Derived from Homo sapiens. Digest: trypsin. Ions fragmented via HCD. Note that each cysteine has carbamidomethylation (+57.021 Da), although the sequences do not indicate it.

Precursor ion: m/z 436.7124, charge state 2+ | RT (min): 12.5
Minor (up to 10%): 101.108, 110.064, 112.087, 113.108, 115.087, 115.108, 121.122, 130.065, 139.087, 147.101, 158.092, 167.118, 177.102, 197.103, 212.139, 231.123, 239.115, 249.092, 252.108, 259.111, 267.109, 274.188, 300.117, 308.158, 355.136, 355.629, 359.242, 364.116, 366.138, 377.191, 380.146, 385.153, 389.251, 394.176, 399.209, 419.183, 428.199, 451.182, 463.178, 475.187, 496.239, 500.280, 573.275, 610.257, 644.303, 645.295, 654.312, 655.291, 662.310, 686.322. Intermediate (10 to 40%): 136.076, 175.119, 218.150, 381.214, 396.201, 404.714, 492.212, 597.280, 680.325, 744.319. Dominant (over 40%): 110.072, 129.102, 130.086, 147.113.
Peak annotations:
101.108,a1
129.102,y1-H2O
130.086,y1-NH3
136.076,Y immonium
147.113,y1
212.139,b2-CH4SO
218.150,y2
259.111,b2-NH3
364.116,int M(ox)TD
380.146,int TDY
381.214,y3
404.714,p-CH4SO(2+)
428.199,p-NH3(2+)
451.182,int TDYA
475.187,b4-NH3
492.212,b4
496.239,y4
597.280,y5
662.310,b6-CH4SO
680.325,y6-CH4SO
744.319,y6
Match: KM(ox)TDYAK
Match probability: 0.99
Elemental formula: C37H61N9O13S
Error: -0.8 ppm